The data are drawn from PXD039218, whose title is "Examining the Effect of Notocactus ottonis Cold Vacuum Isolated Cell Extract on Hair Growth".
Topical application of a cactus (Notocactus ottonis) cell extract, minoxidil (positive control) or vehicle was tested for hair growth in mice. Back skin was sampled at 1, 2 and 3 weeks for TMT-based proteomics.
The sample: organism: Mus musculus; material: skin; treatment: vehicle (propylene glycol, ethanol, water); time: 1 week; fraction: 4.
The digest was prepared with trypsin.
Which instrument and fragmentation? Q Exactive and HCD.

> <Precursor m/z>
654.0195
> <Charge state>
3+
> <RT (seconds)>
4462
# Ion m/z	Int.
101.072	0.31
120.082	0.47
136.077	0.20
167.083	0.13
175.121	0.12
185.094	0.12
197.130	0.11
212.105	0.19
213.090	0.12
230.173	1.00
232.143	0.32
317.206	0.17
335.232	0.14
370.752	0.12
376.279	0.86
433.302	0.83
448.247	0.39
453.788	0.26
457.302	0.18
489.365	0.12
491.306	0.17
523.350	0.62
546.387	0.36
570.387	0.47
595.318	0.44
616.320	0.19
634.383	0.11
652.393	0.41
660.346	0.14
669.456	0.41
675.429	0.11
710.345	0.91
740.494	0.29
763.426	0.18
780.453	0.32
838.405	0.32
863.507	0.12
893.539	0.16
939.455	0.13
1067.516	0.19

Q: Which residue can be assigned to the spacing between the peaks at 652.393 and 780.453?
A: The gap amounts to 128.060; the matching residue is glutamine (Q) at residue mass 128.059.

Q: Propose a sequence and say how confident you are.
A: (tmt)-SMFDQTQIQEFK(tmt)
Est. probability: 0.99

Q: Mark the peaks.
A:
mz,ion
101.072,immonium Q
120.082,immonium F
230.173,cleaved tag
317.206,b1
376.279,y1
448.247,b2
523.350,y2
595.318,b3
634.383,y3-H2O
652.393,y3
710.345,b4
763.426,y4-NH3
780.453,y4
838.405,b5
893.539,y5
939.455,b6
1067.516,b7

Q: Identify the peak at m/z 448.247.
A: Peak at m/z 448.247, assigned b2: the first 2 residues (SM), charge 1+.

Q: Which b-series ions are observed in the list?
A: b1, b2, b3, b4, b5, b6 and b7.

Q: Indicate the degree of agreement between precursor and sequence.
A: The error is +9.6 ppm relative to the theoretical m/z of 654.0132.